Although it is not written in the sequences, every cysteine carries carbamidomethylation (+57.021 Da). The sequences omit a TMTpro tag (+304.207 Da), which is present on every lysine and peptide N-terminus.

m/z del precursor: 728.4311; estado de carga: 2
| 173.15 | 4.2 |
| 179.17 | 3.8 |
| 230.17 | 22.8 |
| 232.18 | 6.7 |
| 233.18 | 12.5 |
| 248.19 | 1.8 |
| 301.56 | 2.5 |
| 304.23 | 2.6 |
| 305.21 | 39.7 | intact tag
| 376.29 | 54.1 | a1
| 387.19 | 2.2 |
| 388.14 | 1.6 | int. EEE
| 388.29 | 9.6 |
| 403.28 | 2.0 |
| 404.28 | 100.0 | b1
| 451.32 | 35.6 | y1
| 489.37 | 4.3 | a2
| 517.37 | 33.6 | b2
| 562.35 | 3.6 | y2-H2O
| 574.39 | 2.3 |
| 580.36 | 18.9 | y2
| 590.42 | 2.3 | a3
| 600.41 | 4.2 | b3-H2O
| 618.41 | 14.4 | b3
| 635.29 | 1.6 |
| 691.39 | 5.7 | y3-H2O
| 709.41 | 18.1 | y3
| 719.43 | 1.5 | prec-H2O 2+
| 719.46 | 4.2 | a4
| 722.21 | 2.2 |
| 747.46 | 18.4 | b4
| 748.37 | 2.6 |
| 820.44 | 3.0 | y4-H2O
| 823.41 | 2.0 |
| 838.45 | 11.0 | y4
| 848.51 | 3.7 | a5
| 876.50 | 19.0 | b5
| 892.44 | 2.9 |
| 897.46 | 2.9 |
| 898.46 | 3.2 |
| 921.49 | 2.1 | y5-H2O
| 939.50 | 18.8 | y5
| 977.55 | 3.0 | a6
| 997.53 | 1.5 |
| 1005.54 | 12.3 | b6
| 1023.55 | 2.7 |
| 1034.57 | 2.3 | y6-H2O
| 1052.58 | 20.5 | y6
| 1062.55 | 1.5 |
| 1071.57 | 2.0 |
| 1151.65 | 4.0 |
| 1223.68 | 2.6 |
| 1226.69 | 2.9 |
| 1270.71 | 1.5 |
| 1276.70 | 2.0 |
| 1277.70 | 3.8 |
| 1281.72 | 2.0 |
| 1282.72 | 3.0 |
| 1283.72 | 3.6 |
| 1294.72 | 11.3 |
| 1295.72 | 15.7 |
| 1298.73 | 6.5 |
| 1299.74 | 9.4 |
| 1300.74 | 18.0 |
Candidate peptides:
1. VLTEEEK (85%)
2. VITEEEK (10%)
Precursor mass error: -0.1 ppm
Observed mass: 1454.848 Da

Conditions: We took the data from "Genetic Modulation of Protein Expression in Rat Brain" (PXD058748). Species of origin: Rattus norvegicus. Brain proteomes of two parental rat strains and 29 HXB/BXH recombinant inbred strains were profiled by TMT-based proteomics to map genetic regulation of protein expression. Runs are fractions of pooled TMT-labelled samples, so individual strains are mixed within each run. The sample: material: whole brain. Protein cleavage by trypsin. Tandem mass spectra were obtained on Orbitrap Fusion by means of HCD fragmentation.